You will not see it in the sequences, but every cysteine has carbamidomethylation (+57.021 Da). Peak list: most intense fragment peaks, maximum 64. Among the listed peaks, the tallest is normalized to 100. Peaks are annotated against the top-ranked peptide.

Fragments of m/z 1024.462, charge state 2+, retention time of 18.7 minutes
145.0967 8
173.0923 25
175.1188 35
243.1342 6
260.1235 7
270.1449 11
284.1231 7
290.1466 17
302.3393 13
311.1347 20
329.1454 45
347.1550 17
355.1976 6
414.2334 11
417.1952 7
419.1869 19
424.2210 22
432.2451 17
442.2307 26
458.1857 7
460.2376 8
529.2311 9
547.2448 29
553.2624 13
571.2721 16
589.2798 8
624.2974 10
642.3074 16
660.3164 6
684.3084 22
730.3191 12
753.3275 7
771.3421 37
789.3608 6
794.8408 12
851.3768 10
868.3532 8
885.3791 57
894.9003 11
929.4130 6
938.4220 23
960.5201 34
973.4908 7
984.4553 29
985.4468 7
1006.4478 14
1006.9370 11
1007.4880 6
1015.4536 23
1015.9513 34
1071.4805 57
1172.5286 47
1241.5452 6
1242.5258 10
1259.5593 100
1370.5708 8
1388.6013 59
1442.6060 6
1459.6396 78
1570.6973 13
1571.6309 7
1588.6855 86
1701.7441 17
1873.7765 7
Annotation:
175.1188  y1
290.1466  y2
419.1869  y3
547.2448  y4
684.3084  y5
771.3421  y6
885.3791  y7
984.4553  y8
1071.4805  y9
1172.5286  y10
1259.5593  y11
1388.6013  y12
1459.6396  y13
730.3191  y13^2+
1588.6855  y14
794.8408  y14^2+
1701.7441  y15
851.3768  y15^2+
894.9003  y16^2+
938.4220  y17^2+
173.0923  b2
260.1235  b3
347.1550  b4
460.2376  b5
589.2798  b6
660.3164  b7
789.3608  b8
1873.7765  b18
529.2311  y4-18
753.3275  y6-18
868.3532  y7-17
1241.5452  y11-18
1242.5258  y11-17
1370.5708  y12-18
1442.6060  y13-17
1570.6973  y14-18
1571.6309  y14-17
929.4130  y17-18^2+
329.1454  b4-18
442.2307  b5-18
571.2721  b6-18
642.3074  b7-18
145.0967  a2
432.2451  a5
1015.4536  prec-18^2+
1015.9513  prec-17^2+
243.1342  internal-IE
417.1952  internal-SSIE
Suggested sequence: TASSIEAESTSVNSHQEDR - near certain
Molecular formula: C80H130N26O37 | Theoretical neutral mass: 2046.9090 Da | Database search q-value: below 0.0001 | Measured neutral mass: 2046.909 Da

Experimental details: Taxon: Giardia duodenalis assemblage B. Experimental condition: strain: WBC6; material: trophozoites; genotype: wild type (untransfected); medium: modified TYI-S-33. Enzyme: trypsin. Fragmentation by HCD; spectra measured on Q Exactive HF.